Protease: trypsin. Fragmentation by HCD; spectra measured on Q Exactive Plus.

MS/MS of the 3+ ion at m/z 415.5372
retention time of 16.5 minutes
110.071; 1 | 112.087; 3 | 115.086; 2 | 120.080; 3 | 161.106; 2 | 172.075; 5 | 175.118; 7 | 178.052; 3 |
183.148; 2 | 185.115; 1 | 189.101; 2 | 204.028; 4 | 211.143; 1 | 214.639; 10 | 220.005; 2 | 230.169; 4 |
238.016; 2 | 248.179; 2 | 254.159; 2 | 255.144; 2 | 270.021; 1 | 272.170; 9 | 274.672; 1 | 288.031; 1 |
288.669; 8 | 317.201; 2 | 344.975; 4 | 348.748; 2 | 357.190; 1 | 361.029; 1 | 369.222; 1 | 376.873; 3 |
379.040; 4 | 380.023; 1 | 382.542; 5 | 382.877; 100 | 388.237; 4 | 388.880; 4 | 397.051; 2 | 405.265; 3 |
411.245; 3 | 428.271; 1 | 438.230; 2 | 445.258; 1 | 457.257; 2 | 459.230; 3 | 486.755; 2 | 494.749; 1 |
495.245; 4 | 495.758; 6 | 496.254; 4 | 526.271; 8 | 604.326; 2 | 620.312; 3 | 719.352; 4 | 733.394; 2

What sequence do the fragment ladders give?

For precursor m/z 415.5372 and charge 3+: neutral mass 1243.590 Da.

With water plus a proton (19.018) as the starting point, the y ladder from the C-terminus reads:
y1 175.118: +156.100 = R
y2 272.170: +97.052 = P
y3 428.271: +156.101 = R
From the last y ion to the intact peptide (MH+): 816.33 = unidentified residues

From a start of one proton (1.007), the b ions read from the N-terminal end:
b1 317.201: +316.194 = S with the terminal +229.16
b2 388.237: +71.036 = A

From b 388.237, y 428.271 and the neutral mass: 429.10 = unidentified residues

Putting the steps together: (+229.16)-SA{429.10}RPR. This is not a full sequence.

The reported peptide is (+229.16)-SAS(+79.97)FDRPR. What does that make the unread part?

429.10 Da is S(+79.97)FD, whose residues add up to 429.094.
The peptide's calculated mass is 1243.591 Da.

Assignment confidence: high
Peak identities: 175.118 y1 | 272.170 y2 | 428.271 y3 | 214.639 y3++ | 317.201 b1 | 388.237 b2 | 254.159 y2-H2O | 255.144 y2-NH3 | 411.245 y3-NH3 | 526.271 y4-NH3 | 457.257 b3-H3PO4 | 604.326 b4-H3PO4 | 719.352 b5-H3PO4 | 438.230 b6-H3PO4++ | 486.755 b7-H3PO4++ | 382.877 p-H3PO4+++ | 112.087 Imm-R-NH3 | 120.080 Imm-F | 230.169 cleaved tag